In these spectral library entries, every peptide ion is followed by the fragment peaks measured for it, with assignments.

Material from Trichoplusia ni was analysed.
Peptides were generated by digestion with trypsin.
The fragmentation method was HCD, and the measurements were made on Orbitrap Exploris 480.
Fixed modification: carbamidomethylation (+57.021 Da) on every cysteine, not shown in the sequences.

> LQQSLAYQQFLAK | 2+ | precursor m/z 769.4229
120.081	209	F immonium
126.055	175	?
129.102	306	y1-H2O
130.065	159	?
130.086	219	y1-NH3
131.118	834	?
136.076	182	Y immonium
147.112	313	y1
159.092	250	?
171.076	87	?
198.087	89	internal-QS-H2O
201.123	95	y2-NH3
214.155	85	a2
216.098	130	internal-QS
218.150	229	y2
225.123	302	b2-NH3
226.119	183	?
239.113	88	?
242.149	999	b2
257.124	240	internal-QQ
272.161	87	internal-SLA
292.129	83	internal-YQ
311.172	128	internal-QSL-H2O
312.156	102	?
327.130	110	?
329.183	92	internal-QSL
331.235	249	y3
345.167	97	?
346.170	167	?
353.182	91	b3-NH3
370.208	149	b3
383.191	126	?
420.187	119	internal-YQQ
422.204	125	?
439.231	150	b4-H2O
440.213	124	b4-NH3
449.246	82	y7 2+
478.302	276	y4
511.256	152	?
585.806	82	?
599.805	86	?
606.361	245	y5
630.664	83	?
673.339	89	?
703.877	140	y12-H2O 2+
717.394	113	y6-NH3
734.421	385	y6
736.948	86	?
751.373	185	?
761.771	86	?
867.454	94	?
897.484	641	y7
908.490	92	?
951.491	99	y8-NH3
968.519	878	y8
1079.598	102	?
1081.604	288	y9
1168.634	538	y10
1278.689	133	y11-H2O
1279.669	297	y11-NH3
1280.688	133	?
1296.684	383	y11
1297.707	178	?
1407.742	93	?
Chance of being right: 0.99

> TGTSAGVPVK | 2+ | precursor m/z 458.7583
129.102	194	y1-H2O
130.086	156	y1-NH3
131.075	21	?
131.082	264	a2
141.066	18	b2-H2O
143.082	28	?
147.113	376	y1
159.076	430	b2
161.092	63	internal-TS-CO
169.134	101	internal-VP-CO
171.076	93	internal-TS-H2O
189.088	49	internal-TS
197.128	129	internal-VP
200.103	44	?
214.118	124	?
215.102	18	?
215.139	18	?
216.097	69	internal-SAG
228.098	19	?
232.129	30	a3
242.113	84	b3-H2O
246.181	61	y2
260.124	92	b3
284.125	19	?
285.192	57	?
287.172	37	?
299.134	49	?
301.150	25	?
311.135	32	?
313.188	18	?
315.167	29	internal-SAGV
317.146	32	internal-GTSA
317.218	28	?
320.194	19	y7-H2O 2+
325.224	34	y3-H2O
329.145	56	b4-H2O
329.201	27	y7 2+
343.234	999	y3
348.706	40	?
361.713	46	?
370.718	61	y8-H2O 2+
382.172	33	?
390.226	37	?
398.205	29	?
399.229	255	y9-H2O 2+
400.182	26	b5-H2O
419.228	32	?
427.739	25	?
442.302	39	y4
449.752	48	parent-H2O 2+
455.224	62	?
499.324	277	y5
528.276	26	?
538.262	52	?
556.273	123	b7-H2O
570.304	18	?
570.361	333	y6
639.382	31	y7-H2O
653.325	26	b8-H2O
657.393	440	y7
752.394	21	b9-H2O
758.441	161	y8
797.449	47	y9-H2O
815.462	137	y9
Chance of being right: 0.99

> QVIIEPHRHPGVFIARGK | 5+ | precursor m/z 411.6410
120.081	398	F immonium
129.102	195	y1-H2O
138.091	85	?
155.082	194	internal-PG
182.129	302	?
183.113	828	?
185.165	75	?
199.180	281	internal-II-CO
200.139	170	a2
210.123	225	b2-H2O
215.139	260	internal-IE-CO
227.175	81	internal-II
243.133	120	internal-IE
254.149	97	internal-PGV
315.527	590	y9 3+
323.207	207	b3-H2O
341.679	133	?
346.216	137	y6 2+
368.715	621	?
368.965	375	?
377.217	105	?
391.216	159	?
396.473	95	?
396.723	166	?
398.234	100	?
400.267	76	?
404.637	78	?
408.039	217	parent-H2O 5+
408.239	355	parent-NH3 5+
408.440	257	parent-NH3 5+ isotope
408.640	89	parent-NH3 5+ 2nd isotope
414.246	86	y4-NH3
416.231	94	?
424.262	109	y8 2+
429.247	95	?
429.497	144	?
431.272	474	y4
436.292	98	b4-H2O
448.586	93	?
448.921	131	?
458.933	236	y12 3+
464.746	95	?
472.787	365	y9 2+
478.276	88	b8-H2O 2+
483.303	124	?
485.608	141	?
491.284	999	y13 3+
516.269	81	?
528.291	378	?
534.299	131	y14 3+
544.357	353	y5
546.807	81	b9-H2O 2+
565.334	115	b5-H2O
571.993	203	y15 3+
619.370	75	y11 2+
619.869	84	y11 2+ isotope
687.895	132	y12 2+
688.396	140	y12 2+ isotope
691.425	432	y6
736.422	337	y13 2+
770.404	82	?
790.494	72	y7
847.513	116	y8
944.569	81	y9
Chance of being right: 0.99